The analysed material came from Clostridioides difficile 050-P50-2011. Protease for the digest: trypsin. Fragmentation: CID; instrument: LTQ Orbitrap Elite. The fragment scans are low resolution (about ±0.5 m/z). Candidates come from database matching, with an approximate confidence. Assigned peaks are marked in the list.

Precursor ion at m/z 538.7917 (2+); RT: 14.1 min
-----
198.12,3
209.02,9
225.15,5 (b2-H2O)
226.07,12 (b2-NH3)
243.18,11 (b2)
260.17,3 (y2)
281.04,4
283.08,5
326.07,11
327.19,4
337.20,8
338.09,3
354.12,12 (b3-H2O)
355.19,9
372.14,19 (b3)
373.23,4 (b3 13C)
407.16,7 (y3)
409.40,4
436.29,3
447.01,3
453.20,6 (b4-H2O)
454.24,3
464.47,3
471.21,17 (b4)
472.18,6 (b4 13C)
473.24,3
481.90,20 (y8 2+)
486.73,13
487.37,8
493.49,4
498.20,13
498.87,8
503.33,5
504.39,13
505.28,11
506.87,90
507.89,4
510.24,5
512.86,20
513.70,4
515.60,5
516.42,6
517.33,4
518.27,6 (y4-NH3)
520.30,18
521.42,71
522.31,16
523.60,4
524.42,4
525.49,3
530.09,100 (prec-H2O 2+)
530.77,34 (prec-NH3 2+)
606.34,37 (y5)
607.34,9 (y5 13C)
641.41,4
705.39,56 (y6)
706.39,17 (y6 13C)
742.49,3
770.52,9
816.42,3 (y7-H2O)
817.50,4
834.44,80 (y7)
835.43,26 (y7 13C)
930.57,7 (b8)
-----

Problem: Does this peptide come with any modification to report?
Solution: Yes, list oxidation on M7.

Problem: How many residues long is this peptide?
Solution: The peptide has 9 residues.

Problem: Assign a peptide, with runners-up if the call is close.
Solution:
  NKEVAQM(+15.99)IK: 99%